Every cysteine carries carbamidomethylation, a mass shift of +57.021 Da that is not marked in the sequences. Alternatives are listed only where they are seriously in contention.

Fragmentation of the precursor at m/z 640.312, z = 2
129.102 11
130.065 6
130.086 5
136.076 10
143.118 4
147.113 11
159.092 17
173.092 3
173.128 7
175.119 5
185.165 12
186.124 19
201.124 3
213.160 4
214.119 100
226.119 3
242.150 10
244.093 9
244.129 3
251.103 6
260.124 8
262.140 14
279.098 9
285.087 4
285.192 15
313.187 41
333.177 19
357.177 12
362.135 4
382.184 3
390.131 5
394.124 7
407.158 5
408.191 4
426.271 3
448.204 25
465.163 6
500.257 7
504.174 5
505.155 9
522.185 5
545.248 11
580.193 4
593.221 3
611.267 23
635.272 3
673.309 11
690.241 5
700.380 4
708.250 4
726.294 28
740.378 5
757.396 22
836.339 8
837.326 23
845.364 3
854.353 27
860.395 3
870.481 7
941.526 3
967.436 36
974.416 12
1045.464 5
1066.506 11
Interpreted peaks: 129.10 -> y1-H2O; 130.09 -> y1-NH3; 136.08 -> immonium Y; 147.11 -> y1; 185.17 -> LV-CO internal; 186.12 -> a2; 213.16 -> LV internal; 214.12 -> b2; 242.15 -> IQ internal; 244.09 -> QD internal; 244.13 -> y2-H2O; 251.10 -> DY-CO internal; 262.14 -> y2; 279.10 -> DY internal; 285.19 -> a3; 313.19 -> b3; 333.18 -> y3; 357.18 -> IQD internal; 394.12 -> DYD internal; 407.16 -> QDY internal; 426.27 -> b4; 448.20 -> y4; 465.16 -> DYDA internal; 522.19 -> QDYD internal; 611.27 -> y5; 726.29 -> y6; 836.34 -> y7-H2O; 837.33 -> y7-NH3; 854.35 -> y7; 967.44 -> y8; 1066.51 -> y9
Rank 1: (+43.01)-GLVIQDYDADK - secure
Mods: carbamylation on the N-terminus
Calculated mass: 1278.6092 Da
Bonds covered: 9 of 10
Taxon: Homo sapiens
Order taken from the database: G1-L2

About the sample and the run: The sample comes from Homo sapiens. Recorded for this sample: clinical group: histologically normal; time: adult; material: monocytes; extract: basic reversed-phase peptide fractionation; method: basic reversed-phase fractionation, LTQ Orbitrap Elite; fraction: 23. For these spectra the fragmentation method was HCD.